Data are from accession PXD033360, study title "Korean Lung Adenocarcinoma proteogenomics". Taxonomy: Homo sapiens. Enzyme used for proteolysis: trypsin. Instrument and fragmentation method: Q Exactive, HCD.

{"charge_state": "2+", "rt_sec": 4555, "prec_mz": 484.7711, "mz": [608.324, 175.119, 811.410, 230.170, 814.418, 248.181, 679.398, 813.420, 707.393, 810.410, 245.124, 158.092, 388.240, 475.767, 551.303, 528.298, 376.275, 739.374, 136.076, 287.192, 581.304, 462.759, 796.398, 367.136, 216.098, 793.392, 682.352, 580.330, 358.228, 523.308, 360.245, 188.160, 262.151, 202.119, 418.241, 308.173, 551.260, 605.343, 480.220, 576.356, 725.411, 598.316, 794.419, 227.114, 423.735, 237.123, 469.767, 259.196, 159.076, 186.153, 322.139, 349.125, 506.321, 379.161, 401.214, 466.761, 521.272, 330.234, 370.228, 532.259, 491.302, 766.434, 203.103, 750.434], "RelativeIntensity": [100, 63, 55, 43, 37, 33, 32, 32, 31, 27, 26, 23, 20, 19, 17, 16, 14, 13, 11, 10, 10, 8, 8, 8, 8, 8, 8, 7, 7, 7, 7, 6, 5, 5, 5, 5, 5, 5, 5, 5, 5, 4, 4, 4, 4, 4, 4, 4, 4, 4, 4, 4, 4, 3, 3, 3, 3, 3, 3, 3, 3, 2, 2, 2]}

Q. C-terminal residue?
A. Arginine, R.

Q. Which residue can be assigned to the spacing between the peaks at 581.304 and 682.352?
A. The residue mass of threonine (T) is 101.048, which matches the gap of 101.048.

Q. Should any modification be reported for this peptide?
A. Yes. To be listed: a TMT 6/10/11-plex tag on the N-terminus.

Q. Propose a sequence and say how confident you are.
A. (tmt)-GTYGVSR - 99%

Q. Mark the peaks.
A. 608.324 b4; 175.119 y1; 230.170 tag ion; 679.398 a5; 707.393 b5; 245.124 y2-NH3; 158.092 y1-NH3; 388.240 b2; 475.767 p-H2O++; 551.303 b3; 136.076 Y immonium; 287.192 b1; 581.304 y5; 682.352 y6; 580.330 a4; 523.308 a3; 360.245 a2; 262.151 y2; 418.241 y4; 794.419 b6; 259.196 a1; 322.139 internal TYG; 401.214 y4-NH3; 370.228 b2-H2O; 766.434 a6